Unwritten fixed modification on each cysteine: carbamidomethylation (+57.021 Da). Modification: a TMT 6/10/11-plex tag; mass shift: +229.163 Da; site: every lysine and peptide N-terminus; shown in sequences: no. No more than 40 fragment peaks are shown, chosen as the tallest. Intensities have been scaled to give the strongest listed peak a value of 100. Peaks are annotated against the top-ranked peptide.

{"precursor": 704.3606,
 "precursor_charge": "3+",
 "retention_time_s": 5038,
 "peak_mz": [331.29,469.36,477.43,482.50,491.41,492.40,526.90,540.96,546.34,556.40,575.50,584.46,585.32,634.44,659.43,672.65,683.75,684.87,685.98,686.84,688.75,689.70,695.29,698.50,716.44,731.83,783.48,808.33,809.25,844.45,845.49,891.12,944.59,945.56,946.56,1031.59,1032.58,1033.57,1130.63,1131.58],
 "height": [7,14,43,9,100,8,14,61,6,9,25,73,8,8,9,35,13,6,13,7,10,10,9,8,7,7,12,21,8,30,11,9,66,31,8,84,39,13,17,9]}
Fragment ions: y5+ at 546.34; y6+ at 659.43; y9+ at 944.59; y10+ at 1031.59; y11+ at 1130.63; y12++ at 634.44; y16++ at 891.12; b1+ at 331.29; b3+ at 556.40; b4+ at 716.44; b5+ at 844.45; b6++ at 491.41; b7++ at 540.96; b8++ at 584.46; b12++ at 783.48; b8-H2O++ at 575.50; b5+ isotope at 845.49; y9+ isotope at 945.56; y10+ isotope at 1032.58; y11+ isotope at 1131.58
Possible peptides:
  TPQCQHVSPGMLGSINR [99%]
Modifications: only the fixed ones | Chemical formula: C85[13C]4H148N27[15N]O27S2 | Calculated monoisotopic mass: 2110.0615 Da | Bond coverage: 9 of 16 | Precursor neutral mass: 2110.060 Da | Order not fixed by the main ion series: P2-Q3, P9-M11, G13-R17

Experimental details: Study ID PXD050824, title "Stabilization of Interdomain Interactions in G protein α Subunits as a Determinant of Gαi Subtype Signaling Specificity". Species sampled: Homo sapiens. Proteolytic enzyme: trypsin. Data were collected with CID fragmentation on Orbitrap Fusion. Expect fragment mass errors of up to 0.5 m/z.